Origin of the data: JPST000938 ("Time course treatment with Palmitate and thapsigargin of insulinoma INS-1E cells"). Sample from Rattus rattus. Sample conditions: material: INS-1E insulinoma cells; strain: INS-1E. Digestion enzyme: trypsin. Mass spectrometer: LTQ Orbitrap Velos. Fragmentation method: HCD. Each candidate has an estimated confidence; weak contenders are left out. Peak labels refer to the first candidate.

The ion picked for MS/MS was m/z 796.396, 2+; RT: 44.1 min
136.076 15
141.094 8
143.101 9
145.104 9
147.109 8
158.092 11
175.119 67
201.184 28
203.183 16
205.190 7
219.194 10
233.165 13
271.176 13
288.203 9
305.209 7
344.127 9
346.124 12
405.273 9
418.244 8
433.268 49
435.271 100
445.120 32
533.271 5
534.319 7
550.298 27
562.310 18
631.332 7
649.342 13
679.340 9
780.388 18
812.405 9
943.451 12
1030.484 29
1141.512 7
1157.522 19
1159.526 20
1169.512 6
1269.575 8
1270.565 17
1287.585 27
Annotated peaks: y1 = 175.12, y2 = 288.20, y3 = 435.27, y4 = 550.30, y5 = 679.34, y6 = 780.39, y7 = 943.45, y8 = 1030.48, y9 = 1159.53, b1 = 433.27, b2 = 562.31, b3 = 649.34, b4 = 812.41, b7 = 1157.52, y1-NH3 = 158.09, y2-NH3 = 271.18, y3-NH3 = 418.24, y4-NH3 = 533.27, y9-H2O = 1141.51, b3-H2O = 631.33, a1 = 405.27, a2 = 534.32, int TED = 346.12, immonium Y = 136.08, cleaved tag = 305.21
Ranking:
1) (itraq8)-QESYTEDFIR [confident, 99%]
Share of listed intensity explained: 71%; Bonds covered: 9 of 9; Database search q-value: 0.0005; From protein: Small ribosomal subunit protein uS9m (Mrps9, A6INQ7); Location: 66-75; Residues the ladder does not order: none